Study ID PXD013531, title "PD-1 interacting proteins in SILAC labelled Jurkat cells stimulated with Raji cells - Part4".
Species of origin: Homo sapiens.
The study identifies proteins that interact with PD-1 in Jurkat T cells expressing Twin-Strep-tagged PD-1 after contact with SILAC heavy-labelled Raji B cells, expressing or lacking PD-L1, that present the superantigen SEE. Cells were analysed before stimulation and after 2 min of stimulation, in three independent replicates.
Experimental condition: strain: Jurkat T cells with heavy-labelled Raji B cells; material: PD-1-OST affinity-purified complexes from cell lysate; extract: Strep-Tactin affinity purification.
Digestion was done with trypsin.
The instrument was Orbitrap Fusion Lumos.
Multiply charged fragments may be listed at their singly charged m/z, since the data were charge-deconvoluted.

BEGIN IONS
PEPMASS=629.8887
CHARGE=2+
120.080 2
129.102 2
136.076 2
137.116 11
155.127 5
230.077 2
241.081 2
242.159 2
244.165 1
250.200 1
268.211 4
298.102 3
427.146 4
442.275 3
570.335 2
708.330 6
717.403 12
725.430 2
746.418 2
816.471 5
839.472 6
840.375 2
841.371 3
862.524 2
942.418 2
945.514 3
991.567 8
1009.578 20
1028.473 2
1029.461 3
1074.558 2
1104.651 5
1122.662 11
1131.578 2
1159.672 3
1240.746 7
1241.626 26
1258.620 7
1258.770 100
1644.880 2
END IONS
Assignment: K(+8.01)LGINSLQELK(+8.01), 0.99
Mods: a heavy SILAC label on K1 and a heavy SILAC label on K11
Elemental formula: C43[13C]12H99N11[15N]4O17
Monoisotopic mass: 1257.7627 Da
Precursor mass error: +0.1 ppm
Cleavages seen: 7 of 10
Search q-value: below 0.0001
Protein's organism: Homo sapiens
Precursor neutral mass: 1257.763 Da
Marked peaks: 1258.770 parent, 1009.578 y9, 137.116 y1-H2O, 1122.662 y10, 991.567 b9, 839.472 y7, 1104.651 b10, 155.127 y1, 268.211 y2, 725.430 y6, 862.524 b8, 250.200 b2